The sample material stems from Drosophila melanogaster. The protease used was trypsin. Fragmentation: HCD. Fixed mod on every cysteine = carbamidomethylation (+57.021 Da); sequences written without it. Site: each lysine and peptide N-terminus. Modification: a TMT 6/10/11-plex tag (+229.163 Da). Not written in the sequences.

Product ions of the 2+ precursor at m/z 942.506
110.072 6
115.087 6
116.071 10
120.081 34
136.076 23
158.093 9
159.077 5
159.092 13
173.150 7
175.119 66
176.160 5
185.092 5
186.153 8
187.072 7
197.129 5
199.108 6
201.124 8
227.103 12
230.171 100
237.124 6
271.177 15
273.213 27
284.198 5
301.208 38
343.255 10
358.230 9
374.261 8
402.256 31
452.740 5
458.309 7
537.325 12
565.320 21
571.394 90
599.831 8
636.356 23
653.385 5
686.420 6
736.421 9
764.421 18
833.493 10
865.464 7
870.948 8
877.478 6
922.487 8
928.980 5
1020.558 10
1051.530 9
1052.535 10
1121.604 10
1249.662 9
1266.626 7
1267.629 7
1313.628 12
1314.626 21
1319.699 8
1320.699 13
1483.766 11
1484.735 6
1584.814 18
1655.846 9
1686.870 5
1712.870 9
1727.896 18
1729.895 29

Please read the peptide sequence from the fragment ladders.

The precursor at m/z 942.506 with charge 2+ has a neutral mass of 1882.997 Da.

y series (read from the C-terminus; start 19.018, water plus a proton):
y1 175.119: +156.101 = R
y? 458.309: +283.190 = a gap (residues unknown)
y? 571.394: +113.085 = L/I
y? 686.420: +115.026 = D
y? 833.493: +147.073 = F
y? 1319.699: +486.206 = a gap (residues unknown)
From the final y ion to the full peptide (MH+): 564.31 = a gap (residues unknown)

b ladder as read from the N-terminus, with a proton (1.007) as the base:
b1 301.208: +300.201 = A with the terminal +229.16
b2 402.256: +101.048 = T
b3 565.320: +163.064 = Y
b4 636.356: +71.036 = A
b5 764.421: +128.065 = Q
b6 865.464: +101.043 = T
b7 922.487: +57.023 = G
b8 1051.530: +129.043 = E
b10 1313.628: +262.098 = a mass that would fit D + F, or M + M

That gives ATYAQTGEFDL[283.190]R; these steps do not settle the rest. L = Leu or Ile.

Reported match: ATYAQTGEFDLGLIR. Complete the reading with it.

283.190 = GLI (calculated 283.190)
Whole peptide: calculated 1882.999 Da, measured 1882.997.

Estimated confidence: 99%
Assigned peaks:
mz,ion
175.119,y1
458.309,y4
571.394,y5
686.420,y6
833.493,y7
1319.699,y12
301.208,b1
402.256,b2
565.320,b3
636.356,b4
764.421,b5
865.464,b6
922.487,b7
1051.530,b8
1313.628,b10
158.093,y1-NH3
271.177,y2-NH3
273.213,a1
374.261,a2
537.325,a3
736.421,a5
159.077,internal TG
187.072,internal GE
284.198,internal LGL
120.081,imm. F
136.076,imm. Y
230.171,intact tag
1052.535,b8 M+1
1320.699,y12 M+1